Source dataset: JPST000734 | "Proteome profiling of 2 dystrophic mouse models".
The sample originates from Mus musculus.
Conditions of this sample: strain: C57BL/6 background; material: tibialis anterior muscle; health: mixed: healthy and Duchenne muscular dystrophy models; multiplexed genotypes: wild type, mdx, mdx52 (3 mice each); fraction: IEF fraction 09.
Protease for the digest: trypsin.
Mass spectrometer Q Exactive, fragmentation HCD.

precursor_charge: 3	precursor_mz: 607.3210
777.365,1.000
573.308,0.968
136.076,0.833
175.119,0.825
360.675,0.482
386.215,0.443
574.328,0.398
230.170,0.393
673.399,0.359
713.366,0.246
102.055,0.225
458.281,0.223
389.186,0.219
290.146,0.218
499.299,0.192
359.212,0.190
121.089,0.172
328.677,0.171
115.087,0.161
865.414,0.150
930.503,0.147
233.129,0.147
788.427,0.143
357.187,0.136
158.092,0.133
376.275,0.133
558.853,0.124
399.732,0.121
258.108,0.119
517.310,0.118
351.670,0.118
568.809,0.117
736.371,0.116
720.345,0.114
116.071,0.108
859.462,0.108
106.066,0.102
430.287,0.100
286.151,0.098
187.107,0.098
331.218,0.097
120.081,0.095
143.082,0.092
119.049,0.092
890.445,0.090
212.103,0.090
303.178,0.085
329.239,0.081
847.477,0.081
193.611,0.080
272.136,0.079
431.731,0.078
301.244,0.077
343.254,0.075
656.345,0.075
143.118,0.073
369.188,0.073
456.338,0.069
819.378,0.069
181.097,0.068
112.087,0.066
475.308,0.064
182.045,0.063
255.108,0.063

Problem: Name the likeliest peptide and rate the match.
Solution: (tmt)-EVDM(ox)GLAADVGTLQR
Assignment confidence: 0.99

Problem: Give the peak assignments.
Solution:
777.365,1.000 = b5
573.308,0.968 = b3
136.076,0.833 = ?
175.119,0.825 = y1
360.675,0.482 = ?
386.215,0.443 = ?
574.328,0.398 = y5
230.170,0.393 = cleaved tag
673.399,0.359 = y6
713.366,0.246 = b5-CH4SO
102.055,0.225 = immonium E
458.281,0.223 = b2
389.186,0.219 = int. M(ox)GLA
290.146,0.218 = ?
499.299,0.192 = y4-H2O
359.212,0.190 = b1
121.089,0.172 = ?
328.677,0.171 = ?
115.087,0.161 = int. AA-CO
865.414,0.150 = ?
930.503,0.147 = y9
233.129,0.147 = ?
788.427,0.143 = y7
357.187,0.136 = ?
158.092,0.133 = y1-NH3
376.275,0.133 = ?
558.853,0.124 = ?
399.732,0.121 = ?
258.108,0.119 = int. AAD
517.310,0.118 = y4
351.670,0.118 = ?
568.809,0.117 = ?
736.371,0.116 = ?
720.345,0.114 = b4
116.071,0.108 = ?
859.462,0.108 = y8
106.066,0.102 = ?
430.287,0.100 = a2
286.151,0.098 = y2-NH3
187.107,0.098 = ?
331.218,0.097 = a1
120.081,0.095 = ?
143.082,0.092 = int. AA
119.049,0.092 = ?
890.445,0.090 = b6
212.103,0.090 = ?
303.178,0.085 = y2
329.239,0.081 = ?
847.477,0.081 = ?
193.611,0.080 = ?
272.136,0.079 = ?
431.731,0.078 = ?
301.244,0.077 = ?
343.254,0.075 = ?
656.345,0.075 = b4-CH4SO
143.118,0.073 = ?
369.188,0.073 = ?
456.338,0.069 = ?
819.378,0.069 = ?
181.097,0.068 = ?
112.087,0.066 = immonium R-NH3
475.308,0.064 = ?
182.045,0.063 = ?
255.108,0.063 = ?

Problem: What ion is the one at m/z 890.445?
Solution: The peak at m/z 890.445 is b6: the first 6 residues (EVDMGL), charge 1+.

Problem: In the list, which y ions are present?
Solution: y1, y2, y4, y5, y6, y7, y8 and y9.